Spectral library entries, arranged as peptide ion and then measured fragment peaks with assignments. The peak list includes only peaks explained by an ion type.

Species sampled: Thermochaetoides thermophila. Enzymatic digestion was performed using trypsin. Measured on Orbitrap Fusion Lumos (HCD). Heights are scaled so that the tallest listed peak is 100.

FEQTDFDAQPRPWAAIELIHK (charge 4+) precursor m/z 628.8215
189.087 5 int TD-CO
200.103 4 int AQ
212.103 5 int QT-H2O
217.082 8 int TD
230.113 4 int QT
235.108 13 int DF-CO
240.098 10 int EQ-H2O
243.134 5 int IE
249.123 62 a2
251.150 5 int IH
254.161 8 int PR
258.108 4 int EQ
263.102 11 int DF
266.161 18 y2-H2O
277.118 34 b2
284.172 42 y2
311.189 5 y5-H2O++
315.130 5 int DAQ
345.140 4 int QTD
376.737 7 y6++
378.130 7 int DFD
397.256 11 y3
405.177 14 b3
479.177 4 int TDFD
493.276 5 int ELIH
506.224 3 b4
510.340 15 y4
537.293 4 int PRPW
580.335 4 y10-H2O++
603.241 4 b5-H2O
608.330 10 int PRPWA
621.251 11 b5
621.371 8 y5-H2O
639.382 37 y5
679.367 12 int PRPWAA
706.910 8 y12-H2O++
715.916 100 y12++
752.465 18 y6
771.437 6 y13-NH3++
779.945 14 y13++
780.446 16 y13++ isotope
815.464 29 y14++
823.503 12 y7
845.383 4 b14++
864.468 9 y15-NH3++
872.977 34 y15++
883.346 11 b7
894.539 4 y8
946.512 18 y16++
947.013 23 y16++ isotope
954.382 3 b8
1004.025 14 y17++
1054.548 9 y18++
1177.671 7 y10
Conf.: 0.99

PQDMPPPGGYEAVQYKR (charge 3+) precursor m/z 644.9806
195.112 5 int PP
198.123 7 a2
212.103 4 int PGG
219.079 2 int DM-CO
226.118 23 b2
244.092 5 int QD
247.075 3 int DM
252.133 1 int PPG
286.188 2 y2-NH3
289.156 2 y4-NH3++
293.112 4 int YE
303.214 4 y2
309.156 2 int PPGG
324.118 4 b3-NH3
326.153 2 int MPP
341.145 58 b3
347.208 2 y5++
349.186 2 int PPPG
375.133 3 int QDM
382.724 5 y6++
406.208 3 int PPPGG
420.221 2 int QYK
438.239 2 y7-H2O++
444.190 10 a4
455.158 4 b4-NH3
466.277 10 y3
472.185 39 b4
472.222 3 int PPGGY
504.209 3 int PGGYE
528.777 3 y8++
541.243 4 a5
557.286 4 y9++
569.238 30 b5
577.308 2 y4-NH3
594.335 22 y4
601.263 4 int PPGGYE
625.812 2 y11-NH3++
634.325 26 y11++
639.307 5 prec-NH3+++
666.288 3 b6
674.341 2 y12-NH3++
682.851 93 y12++
693.404 18 y5
722.375 3 y13-H2O++
731.377 100 y13++
764.440 32 y6
796.898 5 y14++
854.409 3 y15++
859.375 2 b9-H2O
875.470 2 y7-H2O
877.385 12 b9
893.482 25 y7
1040.450 5 b10
1056.547 6 y8
1113.566 8 y9
1169.496 4 b11
1170.588 23 y10
1240.533 3 b12
1267.641 49 y11
1364.694 20 y12
1461.751 4 y13
Conf.: 0.99